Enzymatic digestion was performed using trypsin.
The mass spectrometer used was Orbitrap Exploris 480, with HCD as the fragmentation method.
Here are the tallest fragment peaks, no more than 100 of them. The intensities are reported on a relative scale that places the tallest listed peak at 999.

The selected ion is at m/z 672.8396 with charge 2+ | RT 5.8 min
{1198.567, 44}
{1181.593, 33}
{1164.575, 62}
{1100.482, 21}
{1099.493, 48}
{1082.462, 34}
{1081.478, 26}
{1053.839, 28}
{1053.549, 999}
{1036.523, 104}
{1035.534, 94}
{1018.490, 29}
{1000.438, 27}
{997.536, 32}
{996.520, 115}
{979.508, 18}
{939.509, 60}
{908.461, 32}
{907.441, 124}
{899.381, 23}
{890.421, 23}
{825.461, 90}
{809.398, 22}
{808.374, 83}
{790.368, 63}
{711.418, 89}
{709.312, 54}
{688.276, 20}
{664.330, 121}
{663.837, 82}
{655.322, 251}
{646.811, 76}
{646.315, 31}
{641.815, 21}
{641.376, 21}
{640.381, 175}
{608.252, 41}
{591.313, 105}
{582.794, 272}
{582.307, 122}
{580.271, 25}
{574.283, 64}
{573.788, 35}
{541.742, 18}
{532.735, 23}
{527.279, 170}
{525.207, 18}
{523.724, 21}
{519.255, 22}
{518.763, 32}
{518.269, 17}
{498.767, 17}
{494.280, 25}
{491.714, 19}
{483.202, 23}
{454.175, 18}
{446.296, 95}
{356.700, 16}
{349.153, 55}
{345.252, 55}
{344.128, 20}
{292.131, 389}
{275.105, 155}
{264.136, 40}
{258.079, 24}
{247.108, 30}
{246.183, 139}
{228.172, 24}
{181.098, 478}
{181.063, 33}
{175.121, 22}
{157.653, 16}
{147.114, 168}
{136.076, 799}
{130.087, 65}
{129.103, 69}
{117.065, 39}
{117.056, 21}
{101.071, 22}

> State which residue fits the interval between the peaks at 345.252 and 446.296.
Spacing 101.044 -> threonine (T), residue mass 101.048.

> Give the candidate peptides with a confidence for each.
YQGGNNAGHTVVK
Reliability: 99%
Next best: none

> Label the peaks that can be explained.
101.071 = immonium Q, 129.103 = y1-H2O+, 130.087 = y1-NH3+, 136.076 = immonium Y, 147.114 = y1+, 228.172 = y2-H2O+, 246.183 = y2+, 264.136 = a2+, 275.105 = b2-NH3+, 292.131 = b2+, 345.252 = y3+, 349.153 = b3+, 446.296 = y4+, 491.714 = b10-H2O++, 498.767 = y10++, 518.269 = y11-H2O++, 518.763 = y11-NH3++, 527.279 = y11++, 541.742 = b11-NH3++, 582.307 = y12-H2O++, 582.794 = y12-NH3++, 591.313 = y12++, 640.381 = y6+, 663.837 = parent-H2O++, 664.330 = parent-NH3++, 688.276 = b7-NH3+, 711.418 = y7+, 825.461 = y8+, 899.381 = b9+, 939.509 = y9+, 979.508 = y10-NH3+, 996.520 = y10+, 1000.438 = b10+, 1035.534 = y11-H2O+, 1036.523 = y11-NH3+, 1053.549 = y11+, 1081.478 = b11-H2O+, 1082.462 = b11-NH3+, 1099.493 = b11+, 1164.575 = y12-NH3+, 1198.567 = b12+

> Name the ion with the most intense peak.
At m/z 1053.549 the ion is y11+, which denotes the last 11 residues (GGNNAGHTVVK), charge 1+.